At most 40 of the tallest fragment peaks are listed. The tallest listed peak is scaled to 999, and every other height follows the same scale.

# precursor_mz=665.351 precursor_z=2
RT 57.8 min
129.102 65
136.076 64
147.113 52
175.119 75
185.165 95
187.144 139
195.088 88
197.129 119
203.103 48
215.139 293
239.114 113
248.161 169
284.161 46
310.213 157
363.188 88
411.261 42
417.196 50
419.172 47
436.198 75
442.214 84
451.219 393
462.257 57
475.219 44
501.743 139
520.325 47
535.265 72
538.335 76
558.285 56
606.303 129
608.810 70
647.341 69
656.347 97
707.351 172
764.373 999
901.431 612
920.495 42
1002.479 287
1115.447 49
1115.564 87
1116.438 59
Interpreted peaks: 175.119 = y1, 187.144 = a2, 195.088 = int(HG), 197.129 = b2-18, 215.139 = b2, 239.114 = int(TH), 310.213 = b3-18, 411.261 = b4-18, 419.172 = y3-17, 436.198 = y3, 442.214 = y8-18(2+), 451.219 = y8(2+), 501.743 = y9(2+), 535.265 = y4, 558.285 = y10(2+), 606.303 = y5, 608.810 = y11(2+), 656.347 = parent-18(2+), 707.351 = y6, 764.373 = y7, 901.431 = y8, 1002.479 = y9, 1115.564 = y10
Candidate: LTLTHGTAVC(cam)TR (confidence 0.99)
Chemical formula: C55H96N18O18S; Species: Homo sapiens; Stretches of unproven order: C10-T11

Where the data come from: The sample originates from Homo sapiens. Which fragmentation method? HCD.